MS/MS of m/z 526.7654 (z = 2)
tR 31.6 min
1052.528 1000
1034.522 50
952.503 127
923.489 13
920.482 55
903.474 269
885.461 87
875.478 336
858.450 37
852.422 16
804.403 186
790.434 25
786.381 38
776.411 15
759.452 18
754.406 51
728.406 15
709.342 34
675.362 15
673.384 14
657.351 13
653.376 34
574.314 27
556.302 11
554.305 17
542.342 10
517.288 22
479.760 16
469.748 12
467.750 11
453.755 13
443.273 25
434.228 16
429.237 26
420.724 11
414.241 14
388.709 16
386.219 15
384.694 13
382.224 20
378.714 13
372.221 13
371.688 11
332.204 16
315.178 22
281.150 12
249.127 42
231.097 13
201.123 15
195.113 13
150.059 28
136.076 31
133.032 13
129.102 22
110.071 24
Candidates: {"RSAKMTEVM": "98%"}
Precursor mass error: +0.8 ppm
Backbone bonds with an ion: 6 of 8
Source protein: Protein LBH (LBH, Q53QV2)
Species: Homo sapiens
Neutral mass: 1051.516 Da
Order not fixed by the main ion series: R1-A3
Marked peaks:
- y1, 150.059
- y2, 249.127
- b3, 315.178
- b4, 443.273
- b5-H2O, 556.302
- b5, 574.314
- b6-H2O, 657.351
- b6, 675.362
- a7, 776.411
- b7, 804.403
- a8, 875.478
- b8-H2O, 885.461
- b8, 903.474
- prec, 1052.528

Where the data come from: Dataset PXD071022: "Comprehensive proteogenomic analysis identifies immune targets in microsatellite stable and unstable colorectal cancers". The sample comes from Homo sapiens. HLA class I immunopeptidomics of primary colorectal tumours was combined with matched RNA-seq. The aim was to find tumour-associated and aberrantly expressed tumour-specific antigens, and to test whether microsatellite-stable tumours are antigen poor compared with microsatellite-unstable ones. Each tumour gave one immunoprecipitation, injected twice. Recorded for this sample: material: primary tumor tissue (colon); clinical group: colorectal adenocarcinoma; extract: HLA class I peptides (W6/32 immunoprecipitation). The workflow contained no protease digestion step. Source instrument: Orbitrap Ascend.